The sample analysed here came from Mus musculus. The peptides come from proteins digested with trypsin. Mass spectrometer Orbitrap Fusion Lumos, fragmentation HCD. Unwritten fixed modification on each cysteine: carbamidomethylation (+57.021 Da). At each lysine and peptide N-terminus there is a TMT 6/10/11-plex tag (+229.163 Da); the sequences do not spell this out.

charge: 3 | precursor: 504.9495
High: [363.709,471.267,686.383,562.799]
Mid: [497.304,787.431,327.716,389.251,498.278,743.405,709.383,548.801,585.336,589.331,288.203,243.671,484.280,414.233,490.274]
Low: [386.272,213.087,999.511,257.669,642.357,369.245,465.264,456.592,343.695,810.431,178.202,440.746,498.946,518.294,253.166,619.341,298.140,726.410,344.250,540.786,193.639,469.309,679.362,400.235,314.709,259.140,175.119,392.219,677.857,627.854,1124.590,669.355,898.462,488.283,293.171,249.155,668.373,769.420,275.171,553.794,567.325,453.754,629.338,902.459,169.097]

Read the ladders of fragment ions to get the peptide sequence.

The precursor, m/z 504.9495 with charge state 3+, has neutral mass 1511.827 Da.

y ions, from the C-terminus, starting at water plus a proton (19.018):
y ion 389.251: +370.233 = residues not identified by this step
y ion 518.294: +129.043 = E
y ion 589.331: +71.037 = A
y ion 686.383: +97.052 = P
y ion 787.431: +101.048 = T
y ion 902.459: +115.028 = D
y ion 999.511: +97.052 = P
Mass difference, last y ion to MH+: 513.32 = possibly Q + R, after taking off the terminal +229.16 (order not shown)

The b ions, taken from the N-terminus, build up from a proton (1.007):
b1 386.272: +385.265 = R with the terminal +229.16
b ion 726.410: +340.138 = residues not identified by this step
b ion 1124.590: +398.180 = residues not identified by this step
The whole peptide (MH+ - H2O) lies 370.23 above the last b ion, matching residues not identified by this step

From b 386.272, y 999.511 and the neutral mass: 128.06 = Q

These steps get as far as RQPDTPAE(370.233 Da), leaving the gaps open.

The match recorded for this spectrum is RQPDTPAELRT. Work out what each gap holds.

370.233: LRT, 370.233 by calculation
Whole peptide: calculated 1511.826 Da, measured 1511.827.

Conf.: 99%
Peak assignments: [(169.097, "int(PA)"), (193.639, "b1^2"), (213.087, "int(PD)"), (249.155, "b2-17^2"), (257.669, "b2^2"), (259.140, "y2-17"), (298.140, "int(PAE)"), (343.695, "y6^2"), (363.709, "b4^2"), (386.272, "b1"), (389.251, "y3"), (414.233, "b5^2"), (453.754, "b6-18^2"), (497.304, "b2-17"), (498.278, "b7^2"), (498.946, "parent-18^3"), (518.294, "y4"), (553.794, "b8-18^2"), (562.799, "b8^2"), (567.325, "int(PAELR)"), (589.331, "y5"), (619.341, "b9^2"), (668.373, "y6-18"), (669.355, "y6-17"), (686.383, "y6"), (709.383, "b4-17"), (726.410, "b4"), (769.420, "y7-18"), (787.431, "y7"), (810.431, "b5-17"), (902.459, "y8"), (999.511, "y9"), (1124.590, "b8")]